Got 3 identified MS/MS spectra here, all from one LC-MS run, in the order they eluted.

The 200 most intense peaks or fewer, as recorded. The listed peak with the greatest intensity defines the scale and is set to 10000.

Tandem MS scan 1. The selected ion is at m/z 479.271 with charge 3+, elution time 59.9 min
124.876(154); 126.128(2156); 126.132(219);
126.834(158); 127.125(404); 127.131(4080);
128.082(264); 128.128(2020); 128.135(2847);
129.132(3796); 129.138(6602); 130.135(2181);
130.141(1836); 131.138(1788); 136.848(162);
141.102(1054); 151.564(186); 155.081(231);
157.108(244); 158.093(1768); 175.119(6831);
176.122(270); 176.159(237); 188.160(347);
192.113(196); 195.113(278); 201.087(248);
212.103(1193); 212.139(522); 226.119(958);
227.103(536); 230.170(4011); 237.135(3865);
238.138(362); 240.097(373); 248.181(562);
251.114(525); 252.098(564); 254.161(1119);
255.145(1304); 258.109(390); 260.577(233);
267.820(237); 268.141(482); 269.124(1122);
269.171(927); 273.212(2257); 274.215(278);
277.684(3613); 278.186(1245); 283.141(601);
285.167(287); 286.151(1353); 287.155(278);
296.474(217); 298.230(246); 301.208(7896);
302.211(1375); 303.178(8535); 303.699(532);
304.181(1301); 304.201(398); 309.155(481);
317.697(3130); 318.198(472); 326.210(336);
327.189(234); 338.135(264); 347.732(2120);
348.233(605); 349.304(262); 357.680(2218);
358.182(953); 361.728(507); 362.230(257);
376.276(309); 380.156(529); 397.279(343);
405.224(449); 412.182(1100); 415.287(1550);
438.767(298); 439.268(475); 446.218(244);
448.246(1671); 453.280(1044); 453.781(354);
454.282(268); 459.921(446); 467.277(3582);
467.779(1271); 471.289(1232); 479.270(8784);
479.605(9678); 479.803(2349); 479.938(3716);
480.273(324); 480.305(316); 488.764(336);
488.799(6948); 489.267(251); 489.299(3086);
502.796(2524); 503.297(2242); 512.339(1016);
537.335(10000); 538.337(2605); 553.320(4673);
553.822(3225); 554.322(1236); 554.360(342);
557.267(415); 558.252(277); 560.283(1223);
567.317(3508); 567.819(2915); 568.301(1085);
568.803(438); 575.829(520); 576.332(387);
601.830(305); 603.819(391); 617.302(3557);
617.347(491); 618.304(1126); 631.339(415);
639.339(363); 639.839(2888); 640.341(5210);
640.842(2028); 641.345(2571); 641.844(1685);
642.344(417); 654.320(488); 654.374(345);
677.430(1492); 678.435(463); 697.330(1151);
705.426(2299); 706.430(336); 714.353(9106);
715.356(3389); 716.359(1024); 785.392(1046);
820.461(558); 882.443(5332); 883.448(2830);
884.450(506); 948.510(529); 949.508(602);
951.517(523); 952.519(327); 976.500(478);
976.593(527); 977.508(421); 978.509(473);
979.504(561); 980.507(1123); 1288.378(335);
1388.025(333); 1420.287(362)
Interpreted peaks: 175.119 [y1 +R] | 303.178 [y2 +Q] | 560.283 [y5 +GAE] | 617.302 [y6 +G] | 309.155 [y6²⁺] | 714.353 [y7 +P] | 357.680 [y7²⁺] | 785.392 [y8 +A] | 882.443 [y9 +P] | 568.301 [y11²⁺ +PR] | 301.208 [b1 +[+229.1629]-A] | 554.360 [b3 +PR] | 277.684 [b3²⁺] | 326.210 [b4²⁺ +P] | 361.728 [b5²⁺ +A] | 438.767 [b7²⁺ +PG] | 467.277 [b8²⁺ +G] | 502.796 [b9²⁺ +A] | 567.317 [b10²⁺ +E] | 157.108 [y1-H2O] | 158.093 [y1-NH3] | 285.167 [y2-H2O] | 286.151 [y2-NH3] | 697.330 [y7-NH3] | 537.335 [b3-NH3] | 269.171 [b3-NH3²⁺] | 317.697 [b4-NH3²⁺] | 705.426 [b5-NH3] | 273.212 [a1] | 479.270 [parent³⁺] | 155.081 [int(PG)] | 201.087 [int(AE)] | 212.103 [int(PGG)] | 226.119 [int(APG)] | 240.097 [int(EQ-H2O)] | 254.161 [int(PR)] | 258.109 [int(EQ)] | 283.141 [int(APGG)] | 412.182 [int(PGGAE)] | 230.170 [tag ion] | 126.128 [tag reporter] | 126.132 [tag reporter] | 127.125 [tag reporter] | 127.131 [tag reporter] | 128.128 [tag reporter] | 128.135 [tag reporter] | 129.132 [tag reporter] | 129.138 [tag reporter] | 130.135 [tag reporter] | 130.141 [tag reporter] | 131.138 [tag reporter] | 176.122 [y1 iso1] | 274.215 [a1 iso1] | 278.186 [b3²⁺ iso1] | 287.155 [y2-NH3 iso1] | 302.211 [b1 iso1] | 304.181 [y2 iso1] | 318.198 [b4-NH3²⁺ iso1] | 358.182 [y7²⁺ iso1] | 362.230 [b5²⁺ iso1] | 467.779 [b8²⁺ iso1] | 479.605 [parent³⁺ iso1] | 479.938 [parent³⁺ iso2] | 480.273 [parent³⁺ iso3] | 503.297 [b9²⁺ iso1] | 538.337 [b3-NH3 iso1] | 567.819 [b10²⁺ iso1] | 568.803 [y11²⁺ iso1] | 618.304 [y6 iso1] | 706.430 [b5-NH3 iso1] | 715.356 [y7 iso1] | 716.359 [y7 iso2] | 883.448 [y9 iso1] | 884.450 [y9 iso2]
Putative IDs:
  [+229.1629]-APRPAPGGAEQR (prob. 99%)
Modified residues: a TMT 6/10/11-plex tag on the N-terminus
Calculated monoisotopic mass: 1434.7894 Da
Order taken from the database: P2-R3

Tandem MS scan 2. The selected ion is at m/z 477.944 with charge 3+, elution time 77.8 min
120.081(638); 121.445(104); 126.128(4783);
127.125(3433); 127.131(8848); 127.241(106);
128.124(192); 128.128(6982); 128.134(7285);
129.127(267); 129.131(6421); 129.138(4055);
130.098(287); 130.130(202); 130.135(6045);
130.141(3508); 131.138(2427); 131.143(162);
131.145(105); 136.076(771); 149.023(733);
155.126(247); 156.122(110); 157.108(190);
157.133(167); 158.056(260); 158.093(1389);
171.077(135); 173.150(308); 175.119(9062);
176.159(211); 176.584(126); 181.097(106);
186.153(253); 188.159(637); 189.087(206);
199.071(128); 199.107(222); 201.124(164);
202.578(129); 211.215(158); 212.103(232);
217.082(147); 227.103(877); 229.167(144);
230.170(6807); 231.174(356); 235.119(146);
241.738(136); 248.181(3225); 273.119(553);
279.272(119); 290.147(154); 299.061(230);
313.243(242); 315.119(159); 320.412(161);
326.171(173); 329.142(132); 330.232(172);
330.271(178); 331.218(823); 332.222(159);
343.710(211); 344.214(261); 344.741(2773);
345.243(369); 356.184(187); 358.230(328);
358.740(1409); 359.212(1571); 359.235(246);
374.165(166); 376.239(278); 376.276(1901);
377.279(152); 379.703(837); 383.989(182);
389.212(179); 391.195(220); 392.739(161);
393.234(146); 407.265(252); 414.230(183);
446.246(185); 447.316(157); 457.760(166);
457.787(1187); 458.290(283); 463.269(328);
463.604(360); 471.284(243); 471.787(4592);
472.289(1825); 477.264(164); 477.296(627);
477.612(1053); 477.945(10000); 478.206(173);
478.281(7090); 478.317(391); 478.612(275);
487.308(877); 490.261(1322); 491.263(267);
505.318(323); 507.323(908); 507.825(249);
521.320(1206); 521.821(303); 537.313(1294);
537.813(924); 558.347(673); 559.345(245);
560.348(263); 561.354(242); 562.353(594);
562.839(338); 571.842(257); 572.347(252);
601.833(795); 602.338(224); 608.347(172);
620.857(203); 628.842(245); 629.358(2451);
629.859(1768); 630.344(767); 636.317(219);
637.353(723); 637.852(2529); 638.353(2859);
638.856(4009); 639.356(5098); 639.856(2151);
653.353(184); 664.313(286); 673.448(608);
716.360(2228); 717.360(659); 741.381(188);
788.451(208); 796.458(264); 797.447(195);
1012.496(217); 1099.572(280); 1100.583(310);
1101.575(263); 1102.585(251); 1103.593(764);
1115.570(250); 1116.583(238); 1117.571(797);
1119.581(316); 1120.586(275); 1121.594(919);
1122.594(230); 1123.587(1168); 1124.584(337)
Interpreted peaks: 175.119 [y1 +R] | 290.147 [y2 +D] | 391.195 [y3 +T] | 490.261 [y4 +V] | 716.360 [y6 +PE] | 537.313 [y7²⁺ +K[+229.1629]] | 359.212 [b1 +[+229.1629]-E] | 358.740 [b2²⁺ +K[+229.1629]] | 407.265 [b3²⁺ +P] | 471.787 [b4²⁺ +E] | 521.320 [b5²⁺ +V] | 571.842 [b6²⁺ +T] | 629.358 [b7²⁺ +D] | 157.108 [y1-H2O] | 158.093 [y1-NH3] | 273.119 [y2-NH3] | 374.165 [y3-NH3] | 463.269 [b4-NH3²⁺] | 562.839 [b6-H2O²⁺] | 331.218 [a1] | 477.945 [parent³⁺] | 326.171 [int(PEV)] | 230.170 [tag ion] | 126.128 [tag reporter] | 127.125 [tag reporter] | 127.131 [tag reporter] | 128.124 [tag reporter] | 128.128 [tag reporter] | 128.134 [tag reporter] | 129.127 [tag reporter] | 129.131 [tag reporter] | 129.138 [tag reporter] | 130.130 [tag reporter] | 130.135 [tag reporter] | 130.141 [tag reporter] | 131.138 [tag reporter] | 131.143 [tag reporter] | 131.145 [tag reporter] | 231.174 [tag ion iso1] | 332.222 [a1 iso1] | 472.289 [b4²⁺ iso1] | 478.281 [parent³⁺ iso1] | 478.612 [parent³⁺ iso2] | 491.263 [y4 iso1] | 521.821 [b5²⁺ iso1] | 537.813 [y7²⁺ iso1] | 572.347 [b6²⁺ iso1] | 629.859 [b7²⁺ iso1] | 717.360 [y6 iso1]
Putative IDs:
  [+229.1629]-EK[+229.1629]PEVTDR (prob. 99%)
Modified residues: a TMT 6/10/11-plex tag on the N-terminus and a TMT 6/10/11-plex tag on K2
Calculated monoisotopic mass: 1430.8135 Da
Order taken from the database: none

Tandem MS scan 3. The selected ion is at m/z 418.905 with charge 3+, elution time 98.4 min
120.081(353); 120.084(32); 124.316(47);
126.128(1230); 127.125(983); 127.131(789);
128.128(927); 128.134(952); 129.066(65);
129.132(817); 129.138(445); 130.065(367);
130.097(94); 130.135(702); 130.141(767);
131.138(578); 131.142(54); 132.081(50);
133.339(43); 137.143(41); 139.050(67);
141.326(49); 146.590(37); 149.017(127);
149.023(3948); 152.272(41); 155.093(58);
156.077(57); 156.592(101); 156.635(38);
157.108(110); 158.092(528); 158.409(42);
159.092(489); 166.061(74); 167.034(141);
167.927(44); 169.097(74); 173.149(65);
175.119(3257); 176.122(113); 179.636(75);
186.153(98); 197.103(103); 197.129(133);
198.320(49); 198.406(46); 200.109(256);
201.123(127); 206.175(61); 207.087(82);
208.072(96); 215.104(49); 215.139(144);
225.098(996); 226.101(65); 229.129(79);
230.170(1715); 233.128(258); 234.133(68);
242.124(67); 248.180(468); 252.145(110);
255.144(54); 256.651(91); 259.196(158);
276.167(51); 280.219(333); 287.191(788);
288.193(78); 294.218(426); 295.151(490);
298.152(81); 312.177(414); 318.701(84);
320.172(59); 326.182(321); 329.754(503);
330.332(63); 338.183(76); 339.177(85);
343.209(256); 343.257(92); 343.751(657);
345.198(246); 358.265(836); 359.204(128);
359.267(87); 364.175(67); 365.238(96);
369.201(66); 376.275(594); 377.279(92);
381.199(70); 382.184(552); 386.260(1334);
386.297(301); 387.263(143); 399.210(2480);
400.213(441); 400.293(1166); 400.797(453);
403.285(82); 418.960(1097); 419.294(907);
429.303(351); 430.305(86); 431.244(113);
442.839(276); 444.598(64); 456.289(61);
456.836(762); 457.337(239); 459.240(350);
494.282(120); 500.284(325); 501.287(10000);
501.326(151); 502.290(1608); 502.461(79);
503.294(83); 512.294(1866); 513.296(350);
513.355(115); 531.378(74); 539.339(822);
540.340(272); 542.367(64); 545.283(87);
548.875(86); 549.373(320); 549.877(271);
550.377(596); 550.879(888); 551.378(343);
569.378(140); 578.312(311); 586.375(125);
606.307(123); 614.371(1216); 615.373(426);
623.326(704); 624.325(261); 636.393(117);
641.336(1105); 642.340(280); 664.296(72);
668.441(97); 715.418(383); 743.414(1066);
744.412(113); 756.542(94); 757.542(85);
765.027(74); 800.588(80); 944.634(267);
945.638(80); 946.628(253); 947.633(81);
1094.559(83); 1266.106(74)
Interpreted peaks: 175.119 [y1 +R] | 312.177 [y2 +H] | 156.592 [y2²⁺] | 399.210 [y3 +S] | 200.109 [y3²⁺] | 512.294 [y4 +I] | 256.651 [y4²⁺] | 641.336 [y5 +E] | 252.145 [y6³⁺ +I] | 287.191 [b1 +[+229.1629]-G] | 386.260 [b2 +V] | 501.287 [b3 +D] | 614.371 [b4 +I] | 743.414 [b5 +E] | 157.108 [y1-H2O] | 158.092 [y1-NH3] | 295.151 [y2-NH3] | 381.199 [y3-H2O] | 382.184 [y3-NH3] | 494.282 [y4-H2O] | 623.326 [y5-H2O] | 369.201 [y6-NH3²⁺] | 259.196 [a1] | 358.265 [a2] | 586.375 [a4] | 715.418 [a5] | 197.103 [int(SH-CO)] | 201.123 [int(IS)] | 207.087 [int(SH-H2O)] | 215.104 [int(VD)] | 225.098 [int(SH)] | 320.172 [int(ISH-H2O)] | 338.183 [int(ISH)] | 230.170 [tag ion] | 126.128 [tag reporter] | 127.125 [tag reporter] | 127.131 [tag reporter] | 128.128 [tag reporter] | 128.134 [tag reporter] | 129.132 [tag reporter] | 129.138 [tag reporter] | 130.135 [tag reporter] | 130.141 [tag reporter] | 131.138 [tag reporter] | 131.142 [tag reporter] | 176.122 [y1 iso1] | 226.101 [int(SH) iso1] | 288.193 [b1 iso1] | 359.267 [a2 iso1] | 387.263 [b2 iso1] | 400.213 [y3 iso1] | 502.290 [b3 iso1] | 503.294 [b3 iso2] | 513.296 [y4 iso1] | 615.373 [b4 iso1] | 624.325 [y5-H2O iso1] | 642.340 [y5 iso1] | 744.412 [b5 iso1]
Putative IDs:
  [+229.1629]-GVDIEISHR (prob. 99%)
Modified residues: a TMT 6/10/11-plex tag on the N-terminus
Calculated monoisotopic mass: 1253.6931 Da
Order taken from the database: none

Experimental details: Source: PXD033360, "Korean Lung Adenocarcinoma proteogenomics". Sampled organism(s): Homo sapiens. Sample details: material: lung tissue; clinical group: never-smoker lung adenocarcinoma without EGFR or ALK alteration; extract: tryptic peptides, high-pH reversed-phase fraction, global proteome; fraction: 3. Proteolytic enzyme: trypsin. The measurements used Q Exactive as the mass spectrometer and HCD for fragmentation.